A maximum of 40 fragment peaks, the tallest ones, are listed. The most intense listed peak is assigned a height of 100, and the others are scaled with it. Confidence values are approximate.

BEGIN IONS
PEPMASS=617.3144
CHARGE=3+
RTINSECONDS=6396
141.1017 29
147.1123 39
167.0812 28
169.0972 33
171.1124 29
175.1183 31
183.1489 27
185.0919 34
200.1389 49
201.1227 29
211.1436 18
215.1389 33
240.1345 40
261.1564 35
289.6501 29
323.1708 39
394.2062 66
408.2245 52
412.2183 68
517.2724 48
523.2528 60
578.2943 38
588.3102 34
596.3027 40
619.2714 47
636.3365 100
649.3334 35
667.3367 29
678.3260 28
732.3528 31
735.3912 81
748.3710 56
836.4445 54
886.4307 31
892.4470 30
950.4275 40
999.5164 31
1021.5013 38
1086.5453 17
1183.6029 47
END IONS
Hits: {"PAATAPSAPSYTVIDFNK": "99%"}
Modifications: none; Molecular formula: C84H128N20O27; Theoretical neutral mass: 1848.9258 Da; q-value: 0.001; Source protein: Transcriptional regulator (dctD, Q6MJ90); Organism: Bdellovibrio bacteriovorus; Precursor neutral mass: 1848.921 Da; Order taken from the database: P1-A2, T4-A5, P6-S7, T12-V13
Peaks accounted for:
147.11 → y1
261.16 → y2
408.22 → y3
523.25 → y4
636.34 → y5
836.44 → y7
999.52 → y8
1086.55 → y9
1183.60 → y10
169.10 → b2
240.13 → b3
412.22 → b5
596.30 → b7
667.34 → b8
323.17 → b4-18
394.21 → b5-18
578.29 → b7-18
649.33 → b8-18
141.10 → a2
167.08 → internal PS-18
185.09 → internal PS
201.12 → internal TV

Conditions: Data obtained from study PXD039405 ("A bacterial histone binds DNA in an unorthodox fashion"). Experimental condition: organism: Bdellovibrio bacteriovorus; material: cells; extract: whole cell extract; method: Q Exactive, HCD, 120 min gradient. Digested with trypsin. Fragmentation used: HCD.